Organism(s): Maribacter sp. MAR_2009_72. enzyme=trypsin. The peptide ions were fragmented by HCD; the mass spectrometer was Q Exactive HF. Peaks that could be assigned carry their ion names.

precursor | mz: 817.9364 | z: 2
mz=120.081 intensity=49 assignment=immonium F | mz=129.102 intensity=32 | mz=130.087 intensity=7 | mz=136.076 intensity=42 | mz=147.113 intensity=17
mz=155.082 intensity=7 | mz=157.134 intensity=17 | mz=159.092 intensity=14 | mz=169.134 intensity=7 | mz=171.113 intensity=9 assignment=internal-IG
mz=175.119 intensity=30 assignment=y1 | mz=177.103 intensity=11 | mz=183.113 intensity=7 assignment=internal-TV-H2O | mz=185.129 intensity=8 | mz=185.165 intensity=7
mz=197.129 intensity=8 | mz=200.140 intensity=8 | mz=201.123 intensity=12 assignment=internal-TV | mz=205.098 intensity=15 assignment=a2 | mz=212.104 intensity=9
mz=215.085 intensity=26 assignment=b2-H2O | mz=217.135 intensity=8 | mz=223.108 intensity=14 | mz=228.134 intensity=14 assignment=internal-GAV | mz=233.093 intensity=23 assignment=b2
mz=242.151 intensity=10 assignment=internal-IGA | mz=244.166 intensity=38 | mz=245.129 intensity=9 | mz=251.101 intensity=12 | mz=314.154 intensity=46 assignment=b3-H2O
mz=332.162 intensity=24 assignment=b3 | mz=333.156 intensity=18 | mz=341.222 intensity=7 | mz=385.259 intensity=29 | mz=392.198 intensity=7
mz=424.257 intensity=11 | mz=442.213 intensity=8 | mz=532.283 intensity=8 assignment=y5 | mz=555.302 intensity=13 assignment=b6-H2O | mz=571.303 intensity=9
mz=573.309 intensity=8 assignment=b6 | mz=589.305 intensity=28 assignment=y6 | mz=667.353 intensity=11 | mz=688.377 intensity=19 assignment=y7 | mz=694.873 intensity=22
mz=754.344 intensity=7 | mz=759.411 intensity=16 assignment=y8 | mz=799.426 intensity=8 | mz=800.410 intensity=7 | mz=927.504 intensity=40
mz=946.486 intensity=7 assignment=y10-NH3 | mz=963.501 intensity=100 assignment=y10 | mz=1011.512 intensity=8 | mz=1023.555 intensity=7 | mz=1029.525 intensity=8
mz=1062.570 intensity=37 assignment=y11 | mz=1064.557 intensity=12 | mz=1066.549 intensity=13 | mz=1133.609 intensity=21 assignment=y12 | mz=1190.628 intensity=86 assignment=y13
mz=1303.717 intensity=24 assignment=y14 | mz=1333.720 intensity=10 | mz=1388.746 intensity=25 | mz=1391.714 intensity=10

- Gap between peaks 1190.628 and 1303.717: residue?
  Measured gap 113.089 versus residue mass 113.084: a match to leucine or isoleucine (L/I).

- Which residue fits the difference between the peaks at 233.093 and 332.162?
  Taking the difference yields 99.069, in agreement with valine (V), residue mass 99.068.

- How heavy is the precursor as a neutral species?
  Mass (neutral) 1633.858 Da, computed as (m/z − 1.00728) × 2.

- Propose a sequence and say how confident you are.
  - MTVIGAVFGAVGTAGQR [99%]

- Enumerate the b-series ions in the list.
  b2, b3 and b6.